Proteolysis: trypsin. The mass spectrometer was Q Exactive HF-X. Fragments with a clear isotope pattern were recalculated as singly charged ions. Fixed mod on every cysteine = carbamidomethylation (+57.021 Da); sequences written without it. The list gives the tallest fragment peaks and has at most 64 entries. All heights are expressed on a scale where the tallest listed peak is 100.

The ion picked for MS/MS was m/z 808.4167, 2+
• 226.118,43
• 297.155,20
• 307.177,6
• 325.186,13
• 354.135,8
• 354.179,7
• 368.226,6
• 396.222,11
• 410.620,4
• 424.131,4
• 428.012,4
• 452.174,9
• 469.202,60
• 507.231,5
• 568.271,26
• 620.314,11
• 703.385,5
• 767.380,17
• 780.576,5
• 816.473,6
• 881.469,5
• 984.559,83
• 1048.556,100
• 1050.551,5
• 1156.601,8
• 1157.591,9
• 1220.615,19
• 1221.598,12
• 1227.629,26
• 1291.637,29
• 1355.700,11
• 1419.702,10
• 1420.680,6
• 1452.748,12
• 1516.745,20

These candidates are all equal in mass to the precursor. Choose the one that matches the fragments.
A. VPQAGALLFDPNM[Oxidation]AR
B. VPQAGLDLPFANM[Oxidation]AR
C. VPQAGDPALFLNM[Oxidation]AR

C fits best. The b and y ions that match come to 7 for A, 7 for B and 11 for C.

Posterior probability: 99%
Annotated peaks:
- 226.118: internal PQ
- 297.155: internal PQA
- 307.177: b3-H2O
- 325.186: b3
- 368.226: a4
- 396.222: b4
- 469.202: internal PQAGD
- 507.231: y4
- 568.271: b6
- 620.314: y5
- 703.385: y6-CH4SO
- 767.380: y6
- 816.473: y7-CH4SO
- 984.559: y9-CH4SO
- 1048.556: y9
- 1156.601: y11-CH4SO
- 1220.615: y11
- 1291.637: y12
- 1355.700: y13-CH4SO
- 1419.702: y13
- 1452.748: y14-CH4SO
- 1516.745: y14